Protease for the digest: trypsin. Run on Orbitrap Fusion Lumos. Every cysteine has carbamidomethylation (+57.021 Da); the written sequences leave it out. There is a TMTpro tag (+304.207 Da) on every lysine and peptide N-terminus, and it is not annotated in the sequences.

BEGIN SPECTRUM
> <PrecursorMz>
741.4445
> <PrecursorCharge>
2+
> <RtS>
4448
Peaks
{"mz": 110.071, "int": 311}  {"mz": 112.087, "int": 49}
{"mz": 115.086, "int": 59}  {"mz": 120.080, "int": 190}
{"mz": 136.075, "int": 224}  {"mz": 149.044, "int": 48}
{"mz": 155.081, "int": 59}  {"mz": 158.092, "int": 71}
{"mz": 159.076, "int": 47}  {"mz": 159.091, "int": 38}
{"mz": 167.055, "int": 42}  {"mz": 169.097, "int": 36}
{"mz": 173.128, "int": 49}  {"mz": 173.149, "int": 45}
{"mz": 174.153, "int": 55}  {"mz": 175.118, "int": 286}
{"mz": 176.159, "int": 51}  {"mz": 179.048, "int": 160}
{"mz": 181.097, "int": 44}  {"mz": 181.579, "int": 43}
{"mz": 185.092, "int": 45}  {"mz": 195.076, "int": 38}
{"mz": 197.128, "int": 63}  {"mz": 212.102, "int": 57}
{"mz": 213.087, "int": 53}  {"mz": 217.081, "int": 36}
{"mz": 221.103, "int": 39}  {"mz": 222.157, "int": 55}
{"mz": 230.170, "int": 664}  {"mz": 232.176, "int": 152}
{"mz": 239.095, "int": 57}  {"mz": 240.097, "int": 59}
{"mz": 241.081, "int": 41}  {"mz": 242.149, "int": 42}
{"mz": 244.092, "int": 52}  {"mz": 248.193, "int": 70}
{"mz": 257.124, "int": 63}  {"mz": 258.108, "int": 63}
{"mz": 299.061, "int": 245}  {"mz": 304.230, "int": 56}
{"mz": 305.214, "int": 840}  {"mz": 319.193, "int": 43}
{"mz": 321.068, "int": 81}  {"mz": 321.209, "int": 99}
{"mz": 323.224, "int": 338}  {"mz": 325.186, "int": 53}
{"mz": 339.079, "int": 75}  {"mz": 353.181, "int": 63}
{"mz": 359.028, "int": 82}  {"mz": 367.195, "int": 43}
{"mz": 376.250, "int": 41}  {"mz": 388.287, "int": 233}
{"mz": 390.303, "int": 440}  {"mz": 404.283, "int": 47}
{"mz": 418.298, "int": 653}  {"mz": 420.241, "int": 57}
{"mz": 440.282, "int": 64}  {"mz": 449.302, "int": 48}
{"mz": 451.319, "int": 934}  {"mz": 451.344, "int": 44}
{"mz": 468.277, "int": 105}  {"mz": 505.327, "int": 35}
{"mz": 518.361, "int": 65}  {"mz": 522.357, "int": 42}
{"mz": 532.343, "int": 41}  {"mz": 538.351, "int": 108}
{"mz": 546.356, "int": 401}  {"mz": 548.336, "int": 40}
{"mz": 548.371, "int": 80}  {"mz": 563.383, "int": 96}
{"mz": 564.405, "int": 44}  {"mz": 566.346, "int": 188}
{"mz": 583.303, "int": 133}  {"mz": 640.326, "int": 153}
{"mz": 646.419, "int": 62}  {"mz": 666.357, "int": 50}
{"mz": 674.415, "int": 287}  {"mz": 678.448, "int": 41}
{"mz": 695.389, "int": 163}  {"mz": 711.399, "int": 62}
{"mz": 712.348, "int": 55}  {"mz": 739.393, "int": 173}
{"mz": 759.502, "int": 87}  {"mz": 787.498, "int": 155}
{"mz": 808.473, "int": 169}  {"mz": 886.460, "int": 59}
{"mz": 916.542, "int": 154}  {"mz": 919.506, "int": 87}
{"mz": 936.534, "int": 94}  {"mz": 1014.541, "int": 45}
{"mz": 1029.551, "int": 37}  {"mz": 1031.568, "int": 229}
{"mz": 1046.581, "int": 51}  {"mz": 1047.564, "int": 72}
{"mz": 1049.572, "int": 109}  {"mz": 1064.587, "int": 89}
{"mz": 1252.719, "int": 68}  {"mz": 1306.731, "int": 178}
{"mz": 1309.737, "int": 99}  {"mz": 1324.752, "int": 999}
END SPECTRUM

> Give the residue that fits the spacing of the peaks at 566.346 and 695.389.
Observed 129.043, residue mass 129.043, matched to glutamate (E).

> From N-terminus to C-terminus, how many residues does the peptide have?
7 residues.

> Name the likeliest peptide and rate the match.
LQQLEDK (confident)

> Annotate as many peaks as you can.
m/z 305.214: whole tag
m/z 390.303: a1
m/z 418.298: b1
m/z 451.319: y1
m/z 518.361: a2
m/z 546.356: b2
m/z 548.336: y2-H2O
m/z 566.346: y2
m/z 646.419: a3
m/z 674.415: b3
m/z 695.389: y3
m/z 759.502: a4
m/z 787.498: b4
m/z 808.473: y4
m/z 916.542: b5
m/z 919.506: y5-NH3
m/z 936.534: y5
m/z 1014.541: b6-NH3
m/z 1031.568: b6
m/z 1046.581: y6-H2O
m/z 1047.564: y6-NH3
m/z 1064.587: y6